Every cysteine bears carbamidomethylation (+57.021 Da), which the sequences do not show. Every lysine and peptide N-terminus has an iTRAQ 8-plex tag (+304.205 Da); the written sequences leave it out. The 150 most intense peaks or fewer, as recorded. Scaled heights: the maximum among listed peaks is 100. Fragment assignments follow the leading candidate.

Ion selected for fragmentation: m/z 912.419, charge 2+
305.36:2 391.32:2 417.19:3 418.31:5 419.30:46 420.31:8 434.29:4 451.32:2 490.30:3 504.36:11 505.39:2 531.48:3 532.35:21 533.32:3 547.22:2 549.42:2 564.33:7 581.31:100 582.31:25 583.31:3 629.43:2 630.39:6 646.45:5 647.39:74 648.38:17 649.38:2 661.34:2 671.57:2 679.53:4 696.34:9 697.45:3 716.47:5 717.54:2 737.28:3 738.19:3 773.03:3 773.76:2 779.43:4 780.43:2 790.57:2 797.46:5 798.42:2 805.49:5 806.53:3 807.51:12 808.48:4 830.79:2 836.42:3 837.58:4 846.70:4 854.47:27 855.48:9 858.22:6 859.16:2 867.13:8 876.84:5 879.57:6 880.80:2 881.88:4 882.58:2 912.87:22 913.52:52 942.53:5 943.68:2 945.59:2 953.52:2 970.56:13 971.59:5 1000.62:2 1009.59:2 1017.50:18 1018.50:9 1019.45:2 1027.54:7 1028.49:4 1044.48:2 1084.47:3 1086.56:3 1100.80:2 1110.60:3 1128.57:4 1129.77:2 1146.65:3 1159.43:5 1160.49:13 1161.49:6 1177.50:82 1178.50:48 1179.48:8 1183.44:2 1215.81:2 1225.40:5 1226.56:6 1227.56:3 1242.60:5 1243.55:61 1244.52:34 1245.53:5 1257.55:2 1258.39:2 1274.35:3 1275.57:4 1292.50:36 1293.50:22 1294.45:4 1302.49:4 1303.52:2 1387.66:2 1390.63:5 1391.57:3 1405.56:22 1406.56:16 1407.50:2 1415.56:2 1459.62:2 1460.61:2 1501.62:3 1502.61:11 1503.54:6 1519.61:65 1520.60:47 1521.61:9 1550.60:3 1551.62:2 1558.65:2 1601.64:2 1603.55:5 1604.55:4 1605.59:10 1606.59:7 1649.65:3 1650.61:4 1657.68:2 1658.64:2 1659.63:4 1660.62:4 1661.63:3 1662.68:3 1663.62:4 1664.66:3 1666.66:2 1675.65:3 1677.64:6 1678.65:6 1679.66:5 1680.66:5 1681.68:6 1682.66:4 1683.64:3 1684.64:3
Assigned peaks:
434.29 → y(3) +CVR
581.31 → y(4) +F
696.34 → y(5) +D
797.46 → y(6) +T
854.47 → y(7) +G
1017.50 → y(8) +Y
1177.50 → y(9) +C
1292.50 → y(10) +D
1405.56 → y(11) +I
419.30 → b(1) +N
532.35 → b(2) +I
647.39 → b(3) +D
807.51 → b(4) +C
970.56 → b(5) +Y
1027.54 → b(6) +G
1128.57 → b(7) +T
1243.55 → b(8) +D
1390.63 → b(9) +F
1550.60 → b(10) +C
1649.65 → b(11) +V
417.19 → y(3)-NH3
564.33 → y(4)-NH3
836.42 → y(7)-H2O
1159.43 → y(9)-H2O
1160.49 → y(9)-NH3
1275.57 → y(10)-NH3
630.39 → b(3)-NH3
953.52 → b(5)-NH3
1110.60 → b(7)-H2O
1226.56 → b(8)-NH3
391.32 → a(1)
504.36 → a(2)
942.53 → a(5)
420.31 → b(1) iso1
533.32 → b(2) iso1
582.31 → y(4) iso1
648.38 → b(3) iso1
697.45 → y(5) iso1
798.42 → y(6) iso1
808.48 → b(4) iso1
855.48 → y(7) iso1
971.59 → b(5) iso1
1018.50 → y(8) iso1
1028.49 → b(6) iso1
1129.77 → b(7) iso1
1161.49 → y(9)-NH3 iso1
1178.50 → y(9) iso1
1227.56 → b(8)-NH3 iso1
1244.52 → b(8) iso1
1293.50 → y(10) iso1
1391.57 → b(9) iso1
1406.56 → y(11) iso1
1551.62 → b(10) iso1
1650.61 → b(11) iso1
Rank 1: NIDCYGTDFCVR - 0.99
Formula: C70[13C]7H118N21[15N]O25S2; Intensity explained: 63%; Bond coverage: 11 of 11; Source protein: Leukocyte receptor cluster member 4 (Mboat7, B5DFK0); Order not fixed by the main ion series: none

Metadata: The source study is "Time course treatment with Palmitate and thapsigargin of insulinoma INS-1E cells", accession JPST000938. organism=Rattus rattus. Recorded for this sample: material: INS-1E insulinoma cells; strain: INS-1E. Proteolytic enzyme: trypsin. Spectra were acquired by CID fragmentation; the instrument was LTQ Orbitrap Velos. MS2 resolution: low (0.5 m/z tolerance).